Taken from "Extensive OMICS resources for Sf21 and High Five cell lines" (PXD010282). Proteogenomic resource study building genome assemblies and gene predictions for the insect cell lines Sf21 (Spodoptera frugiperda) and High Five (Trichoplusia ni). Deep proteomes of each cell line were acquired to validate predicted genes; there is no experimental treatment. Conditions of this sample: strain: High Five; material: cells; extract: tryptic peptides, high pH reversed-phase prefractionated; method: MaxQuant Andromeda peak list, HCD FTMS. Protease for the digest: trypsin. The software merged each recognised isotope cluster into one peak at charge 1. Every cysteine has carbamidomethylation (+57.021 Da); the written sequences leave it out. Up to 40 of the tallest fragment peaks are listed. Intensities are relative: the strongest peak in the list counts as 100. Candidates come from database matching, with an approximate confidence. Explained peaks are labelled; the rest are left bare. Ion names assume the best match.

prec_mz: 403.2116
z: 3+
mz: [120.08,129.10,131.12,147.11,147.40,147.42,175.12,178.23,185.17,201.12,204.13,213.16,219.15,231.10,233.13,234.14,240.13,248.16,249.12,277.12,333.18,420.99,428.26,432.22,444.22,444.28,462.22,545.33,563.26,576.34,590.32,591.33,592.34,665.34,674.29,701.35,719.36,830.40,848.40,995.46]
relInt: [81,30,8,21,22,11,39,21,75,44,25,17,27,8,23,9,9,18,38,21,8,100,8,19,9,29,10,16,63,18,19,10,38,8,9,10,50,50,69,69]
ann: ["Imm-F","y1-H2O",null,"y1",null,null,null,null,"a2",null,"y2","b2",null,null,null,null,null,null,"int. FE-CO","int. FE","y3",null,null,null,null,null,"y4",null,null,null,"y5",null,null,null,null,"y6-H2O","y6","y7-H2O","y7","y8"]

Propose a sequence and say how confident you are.
IVFEEKEEGK
Estimated probability: 99%

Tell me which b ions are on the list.
b2.

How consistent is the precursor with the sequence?
Using the theoretical m/z of 403.2117, one obtains an error of -0.2 ppm.

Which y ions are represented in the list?
y1, y2, y3, y4, y5, y6, y7 and y8.